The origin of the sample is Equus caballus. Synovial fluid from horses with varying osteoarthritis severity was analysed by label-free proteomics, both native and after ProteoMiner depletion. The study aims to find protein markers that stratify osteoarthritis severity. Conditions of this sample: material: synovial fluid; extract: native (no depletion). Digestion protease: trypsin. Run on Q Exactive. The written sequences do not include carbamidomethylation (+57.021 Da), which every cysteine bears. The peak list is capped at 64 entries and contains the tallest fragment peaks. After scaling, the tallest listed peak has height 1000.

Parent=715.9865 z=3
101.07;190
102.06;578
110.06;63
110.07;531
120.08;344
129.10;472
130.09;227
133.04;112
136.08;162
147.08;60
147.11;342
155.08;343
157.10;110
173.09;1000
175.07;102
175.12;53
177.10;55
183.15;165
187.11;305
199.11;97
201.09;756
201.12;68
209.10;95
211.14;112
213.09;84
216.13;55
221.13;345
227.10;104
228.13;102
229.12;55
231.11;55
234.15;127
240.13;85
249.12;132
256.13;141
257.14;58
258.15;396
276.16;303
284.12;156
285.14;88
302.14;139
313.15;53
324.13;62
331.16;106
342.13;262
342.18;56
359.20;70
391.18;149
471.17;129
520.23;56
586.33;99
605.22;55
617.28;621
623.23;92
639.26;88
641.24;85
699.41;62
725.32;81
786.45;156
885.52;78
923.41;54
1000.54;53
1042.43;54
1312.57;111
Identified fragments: a2 173.09 | b2 201.09 | y5 617.28 | imm(E) 102.06 | imm(H) 110.07 | y1-18 129.10 | y2-18 258.15 | int TF-28 221.13 | imm(F) 120.08 | y1 147.11 | y2 276.16 | int PED 342.13 | y1-17 130.09 | int LP-28 183.15 | b3-18 284.12 | y3 391.18 | b3 302.14 | int TF 249.12 | int PEDE 471.17 | int LP 211.14 | imm(C(cam)) 133.04 | y11 1312.57 | int PE 227.10 | int PE-28 199.11 | int HA 209.10 | int FH 285.14 | y12^2 725.32 | int FH-28 257.14 | y4 520.23 | int TF-18 231.11 | b9 1042.43
Candidates, best first:
  AETFTFHADICTLPEDEK + a sodium ion in place of a proton (+21.982 Da) (site open), probability 0.90
Protein's organism: Equus caballus | Neutral mass: 2144.938 Da